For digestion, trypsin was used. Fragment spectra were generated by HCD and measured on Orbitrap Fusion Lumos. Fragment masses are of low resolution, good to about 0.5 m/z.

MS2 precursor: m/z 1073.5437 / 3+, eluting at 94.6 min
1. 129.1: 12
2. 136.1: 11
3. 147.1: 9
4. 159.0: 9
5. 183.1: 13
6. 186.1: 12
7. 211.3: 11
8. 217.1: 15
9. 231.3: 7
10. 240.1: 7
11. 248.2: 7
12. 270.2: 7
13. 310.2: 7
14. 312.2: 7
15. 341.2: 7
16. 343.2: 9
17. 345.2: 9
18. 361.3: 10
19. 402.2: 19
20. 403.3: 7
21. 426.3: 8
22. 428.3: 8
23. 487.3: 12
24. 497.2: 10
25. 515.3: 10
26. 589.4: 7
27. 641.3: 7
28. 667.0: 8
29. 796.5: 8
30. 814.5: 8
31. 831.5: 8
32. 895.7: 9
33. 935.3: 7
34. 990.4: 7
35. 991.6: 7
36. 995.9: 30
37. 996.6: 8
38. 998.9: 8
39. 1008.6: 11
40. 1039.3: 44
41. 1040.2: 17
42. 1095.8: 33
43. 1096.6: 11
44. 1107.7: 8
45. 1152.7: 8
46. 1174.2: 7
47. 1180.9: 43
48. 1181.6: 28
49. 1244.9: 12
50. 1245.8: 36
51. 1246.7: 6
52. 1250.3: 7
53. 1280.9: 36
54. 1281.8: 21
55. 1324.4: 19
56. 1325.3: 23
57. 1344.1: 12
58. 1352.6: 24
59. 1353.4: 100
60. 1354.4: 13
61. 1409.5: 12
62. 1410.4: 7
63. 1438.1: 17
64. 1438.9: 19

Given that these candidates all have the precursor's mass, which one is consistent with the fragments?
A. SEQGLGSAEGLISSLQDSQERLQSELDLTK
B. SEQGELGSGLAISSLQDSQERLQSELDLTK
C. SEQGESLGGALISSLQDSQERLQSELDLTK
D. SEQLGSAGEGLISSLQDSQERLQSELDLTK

The answer is A. Per candidate, the matched b and y ions number 21 for A, 15 for B, 16 for C and 17 for D.

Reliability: 99%
Assigned peaks: y18++ = 1039.3; y21++ = 1180.9; y23++ = 1280.9; y19++ = 1095.8; y17++ or y28-H2O+++ = 995.9; y25++ = 1352.6; b4+ = 402.2; y24++ = 1324.4; y27++ = 1438.1; b2+ = 217.1; a5+ = 487.3; y26++ = 1409.5; y1-H2O+ = 129.1; b5+ = 515.3; b5-H2O+ = 497.2; y3+ = 361.3; b3+ = 345.2; y1+ = 147.1; y15++ = 895.7; y3-H2O+ = 343.2; y14++ or a9+ = 831.5; b7-H2O+ = 641.3; y5+ = 589.4; y2-NH3+ = 231.3; y2+ = 248.2